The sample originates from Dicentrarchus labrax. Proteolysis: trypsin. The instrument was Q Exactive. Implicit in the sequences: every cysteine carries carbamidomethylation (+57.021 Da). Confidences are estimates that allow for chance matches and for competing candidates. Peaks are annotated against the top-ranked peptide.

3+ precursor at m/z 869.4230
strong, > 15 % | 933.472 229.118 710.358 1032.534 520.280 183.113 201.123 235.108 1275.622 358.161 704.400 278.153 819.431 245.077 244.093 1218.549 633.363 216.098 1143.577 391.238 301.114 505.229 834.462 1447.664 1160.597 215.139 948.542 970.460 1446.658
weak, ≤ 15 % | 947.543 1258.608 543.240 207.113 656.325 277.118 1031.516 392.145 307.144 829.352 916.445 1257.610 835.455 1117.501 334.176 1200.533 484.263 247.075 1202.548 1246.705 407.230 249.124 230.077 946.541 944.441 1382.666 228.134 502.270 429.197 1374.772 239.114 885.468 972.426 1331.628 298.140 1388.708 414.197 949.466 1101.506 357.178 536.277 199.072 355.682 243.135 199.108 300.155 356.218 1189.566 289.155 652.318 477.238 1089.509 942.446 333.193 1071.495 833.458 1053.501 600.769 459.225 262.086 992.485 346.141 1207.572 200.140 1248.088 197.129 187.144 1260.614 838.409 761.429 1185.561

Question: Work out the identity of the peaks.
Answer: 187.144 int IT-CO | 197.129 int IT-H2O | 200.140 int QV-CO | 201.123 a2 | 215.139 int IT | 216.098 int DQ-CO | 228.134 int QV | 229.118 b2 | 230.077 int ND | 239.114 int TH | 243.135 int IE | 244.093 int DQ | 245.077 int DE | 249.124 int EF-CO | 262.086 int NM[+15.9949] | 277.118 int EF | 278.153 y2 | 300.155 int DAI | 301.114 int NDA | 356.218 int IEL | 357.178 int LDQ | 358.161 b3 | 391.238 y3 | 392.145 int DEF | 414.197 int NDAI | 429.197 int DAIE | 502.270 y4-H2O | 505.229 b4 | 520.280 y4 | 600.769 b10-H2O++ | 633.363 y5 | 704.400 y6 | 819.431 y7 | 838.409 b7-H2O | 916.445 y8-NH3 | 933.472 y8 | 944.441 y16++ | 970.460 b8 | 1032.534 y9 | 1053.501 b9-CH4SO | 1089.509 a9 | 1117.501 b9 | 1143.577 y10-NH3 | 1160.597 y10 | 1189.566 y20++ | 1200.533 b10-H2O | 1218.549 b10 | 1257.610 y11-H2O | 1258.608 y11-NH3 | 1275.622 y11 | 1331.628 b11 | 1382.666 b12-CH4SO | 1388.708 y12 | 1446.658 b12 | 1447.664 b12 M+1

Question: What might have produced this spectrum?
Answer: LDEFITHNM[+15.9949]TLDQVNDAIELMK
Probability correct: 99%
Could also be: none

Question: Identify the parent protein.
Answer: Enoyl reductase (ER) domain-containing protein (A0A8P4G658), residues 375 to 396; the same sequence is also encoded elsewhere (other genes: 1).

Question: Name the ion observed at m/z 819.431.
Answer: The ion y7 gives the peak at m/z 819.431; it corresponds to the last 7 residues (DAIELMK), charge 1+.

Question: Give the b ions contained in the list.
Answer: b2, b3, b4, b8, b9, b10, b11 and b12.

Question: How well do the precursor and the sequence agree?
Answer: The calculated m/z comes out at 869.4207, for an error of +2.6 ppm.